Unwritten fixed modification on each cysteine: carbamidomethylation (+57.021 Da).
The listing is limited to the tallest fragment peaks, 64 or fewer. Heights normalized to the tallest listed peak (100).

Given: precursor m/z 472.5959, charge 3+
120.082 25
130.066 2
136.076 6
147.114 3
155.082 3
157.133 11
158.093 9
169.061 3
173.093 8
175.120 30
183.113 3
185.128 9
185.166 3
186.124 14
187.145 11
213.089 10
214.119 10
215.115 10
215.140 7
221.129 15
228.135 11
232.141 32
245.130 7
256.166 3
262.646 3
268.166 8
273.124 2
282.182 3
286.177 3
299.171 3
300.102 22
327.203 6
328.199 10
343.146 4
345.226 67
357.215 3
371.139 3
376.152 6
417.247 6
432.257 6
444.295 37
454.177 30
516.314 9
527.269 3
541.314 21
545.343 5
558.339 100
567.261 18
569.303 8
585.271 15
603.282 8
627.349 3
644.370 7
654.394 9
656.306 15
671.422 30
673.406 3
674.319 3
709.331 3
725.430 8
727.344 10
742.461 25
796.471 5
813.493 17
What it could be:
* EGMATLAALNVLGR	0.99
Modified residues: none; Molecular formula: C60H106N18O19S; Calculated mass: 1414.7602 Da; Precursor mass error: +4.0 ppm; Share of listed intensity explained: 76%; Cleavages seen: 8 of 13; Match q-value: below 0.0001; Stretches of unproven order: E1-L6
Fragment ions: internal-AT-H2O = 155.082; internal-LA-CO = 157.133; y1-NH3 = 158.093; b2-H2O = 169.061; internal-AT = 173.093; y1 = 175.120; internal-LA = 185.128; internal-NV-CO = 186.124; internal-TL-CO = 187.145; internal-NV = 214.119; y2-NH3 = 215.115; internal-TL = 215.140; internal-LN = 228.135; y2 = 232.141; internal-LAA = 256.166; internal-ATL-H2O = 268.166; internal-ATL = 286.177; internal-ALN = 299.171; b3-H2O = 300.102; internal-LNV = 327.203; y3-NH3 = 328.199; y3 = 345.226; internal-ATLA = 357.215; b4-H2O = 371.139; y4 = 444.295; y5-NH3 = 541.314; y5 = 558.339; b6-H2O = 585.271; b6 = 603.282; y6-NH3 = 654.394; b7-H2O = 656.306; y6 = 671.422; b7 = 674.319; y7-NH3 = 725.430; b8-H2O = 727.344; y7 = 742.461; y8-NH3 = 796.471; y8 = 813.493

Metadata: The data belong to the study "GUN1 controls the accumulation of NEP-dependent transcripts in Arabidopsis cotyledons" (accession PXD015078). The sample derives from Arabidopsis thaliana. Recorded for this sample: strain: Col-0; genotype: wild type; material: seedlings (cotyledons); treatment: none (no lincomycin); time: 6 days after sowing; extract: soluble protein fraction. Protease for the digest: trypsin. MS used: Q Exactive.